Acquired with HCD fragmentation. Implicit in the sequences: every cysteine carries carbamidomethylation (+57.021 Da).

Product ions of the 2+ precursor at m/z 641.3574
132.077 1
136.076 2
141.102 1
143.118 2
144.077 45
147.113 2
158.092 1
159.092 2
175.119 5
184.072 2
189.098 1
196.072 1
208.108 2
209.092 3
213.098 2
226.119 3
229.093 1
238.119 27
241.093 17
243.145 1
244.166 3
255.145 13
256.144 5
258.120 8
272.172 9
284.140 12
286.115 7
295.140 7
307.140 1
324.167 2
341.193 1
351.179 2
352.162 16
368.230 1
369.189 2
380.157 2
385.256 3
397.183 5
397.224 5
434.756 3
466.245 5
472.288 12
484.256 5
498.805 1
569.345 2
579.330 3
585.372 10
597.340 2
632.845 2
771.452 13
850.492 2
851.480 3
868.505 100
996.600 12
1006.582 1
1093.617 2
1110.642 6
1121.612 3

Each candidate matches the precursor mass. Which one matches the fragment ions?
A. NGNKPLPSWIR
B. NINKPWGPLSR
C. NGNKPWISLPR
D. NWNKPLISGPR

C, peptide NGNKPWISLPR. Matched b and y fragment ions: 8 for A, 2 for B, 12 for C and 2 for D.

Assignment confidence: very strong, 99%
Peak labels:
a2	144.077
y1-NH3	158.092
immonium W	159.092
y1	175.119
NK internal	243.145
y2-NH3	255.145
PW-CO internal	256.144
a3	258.120
y2	272.172
PW internal	284.140
b3	286.115
y3-NH3	368.230
y3	385.256
b4-NH3	397.183
PWI internal	397.224
y7++	434.756
y4	472.288
PWIS internal	484.256
y8++	498.805
y5	585.372
PWISL internal	597.340
precursor-NH3++	632.845
y6	771.452
y7-H2O	850.492
y7-NH3	851.480
y7	868.505
y8	996.600
y9-NH3	1093.617
y9	1110.642